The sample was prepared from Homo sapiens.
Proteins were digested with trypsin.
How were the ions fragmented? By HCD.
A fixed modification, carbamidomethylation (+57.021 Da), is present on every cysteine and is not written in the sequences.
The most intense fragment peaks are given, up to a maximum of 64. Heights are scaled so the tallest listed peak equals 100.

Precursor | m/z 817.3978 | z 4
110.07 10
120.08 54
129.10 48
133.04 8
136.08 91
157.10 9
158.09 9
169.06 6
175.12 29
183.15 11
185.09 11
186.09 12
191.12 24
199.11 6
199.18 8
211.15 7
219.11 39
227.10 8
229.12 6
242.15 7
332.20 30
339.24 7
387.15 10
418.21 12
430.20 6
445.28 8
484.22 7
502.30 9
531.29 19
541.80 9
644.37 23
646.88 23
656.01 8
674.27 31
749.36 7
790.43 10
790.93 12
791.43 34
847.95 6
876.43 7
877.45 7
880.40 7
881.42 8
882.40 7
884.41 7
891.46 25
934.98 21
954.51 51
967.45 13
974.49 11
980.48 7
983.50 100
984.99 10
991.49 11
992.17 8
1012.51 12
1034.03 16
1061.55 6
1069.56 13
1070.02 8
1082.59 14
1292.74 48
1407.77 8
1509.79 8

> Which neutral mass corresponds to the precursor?
3265.562 Da, obtained as 4 × (m/z − 1.00728).

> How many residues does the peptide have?
It contains 28 residues.

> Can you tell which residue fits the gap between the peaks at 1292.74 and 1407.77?
Difference 115.03, in line with aspartate (D) (residue mass 115.03).

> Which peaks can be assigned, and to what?
y(1) +R at 175.12; y(3) +QD at 418.21; y(4) +I at 531.29; y(5) +I at 644.37; y(6) +F at 791.43; y(7) +Y at 954.51; y(8) +K at 1082.59; y(8)^2 at 541.80; y(10) +PL at 1292.74; y(10)^2 at 646.88; y(11) +D at 1407.77; y(13)^2 +AT at 790.43; b(2) +FA at 219.11; b(3) +L at 332.20; b(4) +L at 445.28; b(8) at 967.45; y(1)-NH3 at 158.09; y(17)-NH3^2 at 974.49; a(2) at 191.12; int(PS-CO) at 157.10; int(PL-CO) at 183.15; int(PS) at 185.09; int(NA) at 186.09; int(TP) at 199.11; int(PL) at 211.15; int(IQ) at 242.15; int(PLK) at 339.24; int(PLKY) at 502.30; imm(F) at 120.08; imm(C(cam)) at 133.04; imm(Y) at 136.08; y(13)^2 13C at 790.93

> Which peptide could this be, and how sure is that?
FALLM[+15.9949]TNCYATPSSNATDPLKYFIIQDR
Posterior probability: 90%
Could also be: -

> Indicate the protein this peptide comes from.
Uromodulin (UMOD, P07911), residues 499 to 526.

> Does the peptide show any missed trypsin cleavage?
The enzyme failed to cut after K21, giving a count of 1.

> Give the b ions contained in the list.
b2, b3, b4 and b8.